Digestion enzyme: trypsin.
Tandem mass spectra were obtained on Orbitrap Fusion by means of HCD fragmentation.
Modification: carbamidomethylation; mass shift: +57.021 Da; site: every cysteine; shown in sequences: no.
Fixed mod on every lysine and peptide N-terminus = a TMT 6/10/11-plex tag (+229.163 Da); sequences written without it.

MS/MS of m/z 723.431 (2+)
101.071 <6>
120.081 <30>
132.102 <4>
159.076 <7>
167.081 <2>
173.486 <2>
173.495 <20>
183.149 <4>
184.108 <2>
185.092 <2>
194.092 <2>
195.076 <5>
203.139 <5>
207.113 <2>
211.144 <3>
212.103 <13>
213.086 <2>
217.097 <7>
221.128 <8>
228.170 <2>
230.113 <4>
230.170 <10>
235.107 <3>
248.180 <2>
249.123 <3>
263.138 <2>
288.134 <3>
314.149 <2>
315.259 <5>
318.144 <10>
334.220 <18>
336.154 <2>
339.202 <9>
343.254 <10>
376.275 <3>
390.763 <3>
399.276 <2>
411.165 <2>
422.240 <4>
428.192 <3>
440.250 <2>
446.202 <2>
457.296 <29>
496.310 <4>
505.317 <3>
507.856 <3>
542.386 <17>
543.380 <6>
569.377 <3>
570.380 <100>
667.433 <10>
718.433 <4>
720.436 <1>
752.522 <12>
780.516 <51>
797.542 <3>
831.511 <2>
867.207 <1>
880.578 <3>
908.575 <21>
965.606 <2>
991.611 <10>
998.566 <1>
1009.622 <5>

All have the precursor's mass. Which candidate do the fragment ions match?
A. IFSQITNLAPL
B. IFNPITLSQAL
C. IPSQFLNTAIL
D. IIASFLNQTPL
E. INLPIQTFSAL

Candidate E.

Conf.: almost certain
Assignments:
* 132.102 = y1
* 203.139 = y2
* 343.254 = b1
* 457.296 = b2
* 570.380 = b3
* 667.433 = b4
* 780.516 = b5
* 908.575 = b6
* 1009.622 = b7
* 991.611 = b7-H2O
* 315.259 = a1
* 542.386 = a3
* 752.522 = a5
* 880.578 = a6
* 159.076 = int(SA)
* 183.149 = int(LP-CO)
* 207.113 = int(FS-CO)
* 211.144 = int(LP)
* 212.103 = int(QT-H2O)
* 217.097 = int(FS-H2O)
* 221.128 = int(TF-CO)
* 230.113 = int(QT)
* 235.107 = int(FS)
* 249.123 = int(TF)
* 318.144 = int(TFS-H2O)
* 336.154 = int(TFS)
* 339.202 = int(PIQ)
* 440.250 = int(PIQT)
* 101.071 = imm(Q)
* 120.081 = imm(F)
* 230.170 = tag ion